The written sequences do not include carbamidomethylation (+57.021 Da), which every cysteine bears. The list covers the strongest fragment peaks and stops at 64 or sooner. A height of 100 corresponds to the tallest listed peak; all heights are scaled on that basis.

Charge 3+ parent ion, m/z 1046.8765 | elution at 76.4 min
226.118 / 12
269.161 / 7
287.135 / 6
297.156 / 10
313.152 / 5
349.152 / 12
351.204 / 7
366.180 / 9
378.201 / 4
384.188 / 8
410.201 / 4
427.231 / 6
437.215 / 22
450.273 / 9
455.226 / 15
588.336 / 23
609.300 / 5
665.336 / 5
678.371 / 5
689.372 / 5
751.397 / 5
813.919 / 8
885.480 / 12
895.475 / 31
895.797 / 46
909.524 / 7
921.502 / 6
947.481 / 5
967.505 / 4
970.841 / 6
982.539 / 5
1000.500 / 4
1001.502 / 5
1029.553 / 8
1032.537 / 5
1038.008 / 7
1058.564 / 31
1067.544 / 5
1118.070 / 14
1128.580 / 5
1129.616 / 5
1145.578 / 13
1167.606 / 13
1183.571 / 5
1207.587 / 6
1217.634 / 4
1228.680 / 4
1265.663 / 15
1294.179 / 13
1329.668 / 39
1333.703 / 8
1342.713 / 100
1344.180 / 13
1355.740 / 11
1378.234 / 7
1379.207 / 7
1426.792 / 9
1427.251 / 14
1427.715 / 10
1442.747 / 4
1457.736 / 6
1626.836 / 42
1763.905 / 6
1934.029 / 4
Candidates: {"ASAGPAPGPVVTAEGLHPSLPSPTGNSTPLGSSK": "99%"}
Molecular formula: C136H220N38O47
Calculated mass: 3137.5993 Da
Precursor error: +2.7 ppm
Intensity explained: 63%
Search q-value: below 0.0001
Organism: Homo sapiens
Assignments: {"226.12": "internal AGP", "287.14": "b4+", "297.16": "internal AGPA", "313.15": "internal SAGP", "351.20": "internal PGPV", "366.18": "b5-H2O+", "378.20": "y4+", "384.19": "b5+", "427.23": "a6+", "437.22": "b6-H2O+", "450.27": "internal PGPVV", "455.23": "b6+", "588.34": "y6+", "609.30": "b8+", "665.34": "y14++", "813.92": "y17++", "947.48": "y10+", "967.51": "y20++", "1058.56": "b13-H2O+", "1067.54": "y22++", "1118.07": "y23++", "1145.58": "y12+", "1167.61": "y24++", "1265.66": "y26++", "1294.18": "y27++", "1329.67": "y14+", "1333.70": "y28-H2O++", "1342.71": "y28++", "1378.23": "y29++", "1442.75": "y15+", "1626.84": "y17+", "1763.91": "y18+", "1934.03": "y20+"}

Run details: Taxon: Homo sapiens. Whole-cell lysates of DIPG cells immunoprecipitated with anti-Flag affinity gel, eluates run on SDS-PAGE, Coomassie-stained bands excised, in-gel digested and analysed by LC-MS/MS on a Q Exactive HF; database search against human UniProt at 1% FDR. Conditions of this sample: material: anti-Flag immunoprecipitate from whole-cell lysate; extract: Flag affinity pull-down, SDS-PAGE gel bands. Enzymatic digestion was performed using trypsin. The instrument in this experiment was Q Exactive HF; ions were fragmented by HCD.